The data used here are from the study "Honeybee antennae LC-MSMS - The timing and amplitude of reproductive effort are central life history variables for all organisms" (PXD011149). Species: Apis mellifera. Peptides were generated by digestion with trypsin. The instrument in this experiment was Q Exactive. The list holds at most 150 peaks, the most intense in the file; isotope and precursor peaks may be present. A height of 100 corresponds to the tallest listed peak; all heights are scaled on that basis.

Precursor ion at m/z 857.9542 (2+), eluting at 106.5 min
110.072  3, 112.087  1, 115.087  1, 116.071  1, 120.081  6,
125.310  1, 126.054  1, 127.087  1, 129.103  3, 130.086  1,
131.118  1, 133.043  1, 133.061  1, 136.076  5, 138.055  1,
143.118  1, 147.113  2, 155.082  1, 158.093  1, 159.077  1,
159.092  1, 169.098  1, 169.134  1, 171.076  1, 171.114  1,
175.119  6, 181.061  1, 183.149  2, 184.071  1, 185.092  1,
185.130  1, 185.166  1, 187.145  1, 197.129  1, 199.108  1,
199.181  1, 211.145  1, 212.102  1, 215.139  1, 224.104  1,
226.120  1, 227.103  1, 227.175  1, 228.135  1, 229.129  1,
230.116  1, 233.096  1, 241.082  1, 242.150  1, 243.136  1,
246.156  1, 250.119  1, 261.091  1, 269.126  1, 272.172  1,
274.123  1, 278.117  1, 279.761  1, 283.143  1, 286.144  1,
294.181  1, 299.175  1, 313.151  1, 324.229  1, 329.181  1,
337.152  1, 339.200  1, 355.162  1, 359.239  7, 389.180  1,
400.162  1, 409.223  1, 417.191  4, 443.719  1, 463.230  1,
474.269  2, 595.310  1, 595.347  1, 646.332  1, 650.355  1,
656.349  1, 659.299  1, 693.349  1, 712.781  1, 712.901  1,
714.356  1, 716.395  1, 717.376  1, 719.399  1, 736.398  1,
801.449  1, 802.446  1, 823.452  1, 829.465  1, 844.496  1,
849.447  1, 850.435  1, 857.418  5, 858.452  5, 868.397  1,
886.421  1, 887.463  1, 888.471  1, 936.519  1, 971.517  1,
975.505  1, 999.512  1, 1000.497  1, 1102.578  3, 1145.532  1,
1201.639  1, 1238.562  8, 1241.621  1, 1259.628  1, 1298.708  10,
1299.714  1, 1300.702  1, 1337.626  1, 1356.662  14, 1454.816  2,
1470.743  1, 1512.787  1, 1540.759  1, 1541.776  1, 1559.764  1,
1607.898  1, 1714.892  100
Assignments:
* 1714.892 = precursor
* 1356.662 = b11
* 1298.708 = y11
* 359.239 = y3
* 175.119 = y1
* 417.191 = b3
* 1102.578 = y9
* 1454.816 = y12
* 474.269 = y4
* 158.093 = y1-NH3
* 719.399 = y12-NH3^2
* 886.421 = b7
* 1241.621 = b10
* 716.395 = y6
* 849.447 = precursor-NH3^2
* 999.512 = b8
* 1299.714 = y11 iso1
* 971.517 = a8
* 233.096 = a2
* 112.087 = Imm-R-NH3
* 261.091 = b2
* 246.156 = y2
* 400.162 = b3-NH3
* 443.719 = b7^2
* 133.043 = Imm-C(cam)
* 229.129 = y2-NH3
Putative peptide: MERPVC(+57.02)LILEDLAR
How sure: 90%
Modifications: carbamidomethylation on C6; Chemical formula: C73H127N21O22S2; Monoisotopic mass: 1713.8906 Da; Matched intensity: 65%; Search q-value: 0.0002; Protein's organism: Apis mellifera; Order not shown by the fragments: M1-E2, P4-V5, C6-L7, L9-E10